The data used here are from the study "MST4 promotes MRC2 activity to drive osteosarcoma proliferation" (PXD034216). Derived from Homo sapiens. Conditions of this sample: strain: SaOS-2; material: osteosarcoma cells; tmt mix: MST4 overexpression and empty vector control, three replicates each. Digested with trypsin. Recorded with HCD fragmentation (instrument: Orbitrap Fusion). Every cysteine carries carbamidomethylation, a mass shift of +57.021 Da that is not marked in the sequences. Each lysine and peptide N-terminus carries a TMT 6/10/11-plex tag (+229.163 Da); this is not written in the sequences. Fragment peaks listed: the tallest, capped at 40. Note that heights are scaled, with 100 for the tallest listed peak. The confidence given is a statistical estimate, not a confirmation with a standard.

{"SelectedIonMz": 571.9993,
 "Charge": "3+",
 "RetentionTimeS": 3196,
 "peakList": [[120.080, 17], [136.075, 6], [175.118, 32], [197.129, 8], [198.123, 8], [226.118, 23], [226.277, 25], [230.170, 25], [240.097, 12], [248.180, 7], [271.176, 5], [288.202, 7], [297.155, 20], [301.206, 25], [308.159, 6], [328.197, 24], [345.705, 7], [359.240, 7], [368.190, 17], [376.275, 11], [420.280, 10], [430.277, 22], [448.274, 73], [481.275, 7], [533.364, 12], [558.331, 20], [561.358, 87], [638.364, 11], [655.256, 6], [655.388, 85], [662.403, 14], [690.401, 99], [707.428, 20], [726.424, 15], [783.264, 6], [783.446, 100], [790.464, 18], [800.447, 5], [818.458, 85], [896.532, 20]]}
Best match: AFLEQIGAPQAALR
Conf.: 99%
Other possibilities: none
Elemental formula: C75[13C]4H129N20[15N]O21
Calculated mass: 1712.9776 Da
Error: -0.9 ppm
Share of listed intensity explained: 89%
From protein: tRNA wybutosine-synthesizing protein 4 (LCMT2, O60294)
Protein positions: 69-82
Taxon: Homo sapiens
Neutral mass: 1712.976 Da
Order taken from the database: none
Assignments: imm F = 120.080, y1+ = 175.118, int. PQ-CO = 198.123, int. PQ = 226.118, intact tag = 230.170, y2-NH3+ = 271.176, y2+ = 288.202, int. APQ = 297.155, b1+ = 301.206, y6++ = 328.197, y3+ = 359.240, int. APQA = 368.190, a2+ = 420.280, y4+ = 430.277, b2+ = 448.274, int. PQAAL = 481.275, a3+ = 533.364, y5+ = 558.331, b3+ = 561.358, y6-NH3+ = 638.364, y6+ = 655.388, a4+ = 662.403, b4+ = 690.401, y7+ = 726.424, y8+ = 783.446, a5+ = 790.464, b5-H2O+ = 800.447, b5+ = 818.458, y9+ = 896.532